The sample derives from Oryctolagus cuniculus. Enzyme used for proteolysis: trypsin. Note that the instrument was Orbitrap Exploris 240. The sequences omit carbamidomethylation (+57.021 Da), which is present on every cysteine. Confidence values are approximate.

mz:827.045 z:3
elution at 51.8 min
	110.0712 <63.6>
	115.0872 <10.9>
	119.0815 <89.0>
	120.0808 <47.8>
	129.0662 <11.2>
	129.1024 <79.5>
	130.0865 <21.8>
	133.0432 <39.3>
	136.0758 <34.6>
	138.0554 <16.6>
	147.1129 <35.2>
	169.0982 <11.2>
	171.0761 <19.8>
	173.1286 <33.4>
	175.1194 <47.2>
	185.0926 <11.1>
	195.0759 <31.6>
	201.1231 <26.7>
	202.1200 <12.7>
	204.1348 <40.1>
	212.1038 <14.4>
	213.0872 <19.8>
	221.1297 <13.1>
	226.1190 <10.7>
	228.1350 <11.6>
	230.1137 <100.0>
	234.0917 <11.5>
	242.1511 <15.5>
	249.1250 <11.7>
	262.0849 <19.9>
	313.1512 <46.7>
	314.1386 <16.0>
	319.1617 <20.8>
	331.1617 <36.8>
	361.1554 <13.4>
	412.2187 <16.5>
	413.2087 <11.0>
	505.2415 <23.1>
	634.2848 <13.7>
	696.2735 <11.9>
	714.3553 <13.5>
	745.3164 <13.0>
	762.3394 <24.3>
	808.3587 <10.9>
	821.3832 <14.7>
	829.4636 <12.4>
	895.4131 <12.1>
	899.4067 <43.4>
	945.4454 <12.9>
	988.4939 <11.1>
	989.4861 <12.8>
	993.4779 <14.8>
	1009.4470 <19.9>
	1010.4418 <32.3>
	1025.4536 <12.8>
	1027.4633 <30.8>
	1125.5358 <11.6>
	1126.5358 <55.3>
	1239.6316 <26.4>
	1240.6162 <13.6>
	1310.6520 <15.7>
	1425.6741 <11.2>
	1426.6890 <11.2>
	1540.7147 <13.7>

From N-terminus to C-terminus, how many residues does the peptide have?
21 residues.

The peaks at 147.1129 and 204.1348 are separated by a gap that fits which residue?
The interval measures 57.0219 and matches glycine (G), residue mass 57.0215.

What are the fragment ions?
ion	m/z
immonium H	110.07
immonium F	120.08
y1-H2O+	129.10
y1-NH3+	130.09
immonium C(cam)	133.04
y1+	147.11
internal-TV-CO	173.13
internal-TV	201.12
a2+	202.12
y2+	204.13
b2-H2O+	212.10
b2-NH3+	213.09
internal-TF-CO	221.13
internal-VQ	228.14
b2+	230.11
internal-CT-CO	234.09
internal-TF	249.13
internal-CT	262.08
b3-H2O+	313.15
b3-NH3+	314.14
y3+	319.16
b3+	331.16
internal-TVC	361.16
b4-H2O+	412.22
b4-NH3+	413.21
y4+	505.24
y5+	634.28
y6-NH3+	745.32
y6+	762.34
y14++	821.38
y7+	899.41
y16++	945.45
y8-H2O+	1009.45
y8-NH3+	1010.44
y17++	1025.45
y8+	1027.46
y9+	1126.54
y11+	1310.65
y12+	1425.67
y12+ iso1	1426.69
y13+	1540.71

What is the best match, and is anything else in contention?
TQTVCTFTDDALVQHQEWDGK [very high, 99%]

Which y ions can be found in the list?
y1, y2, y3, y4, y5, y6, y7, y8, y9, y11, y12, y13, y14, y16 and y17.

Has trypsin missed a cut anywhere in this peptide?
Count: 0.

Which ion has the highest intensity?
At m/z 230.1137 the ion is b2+, which denotes the first 2 residues (TQ), charge 1+.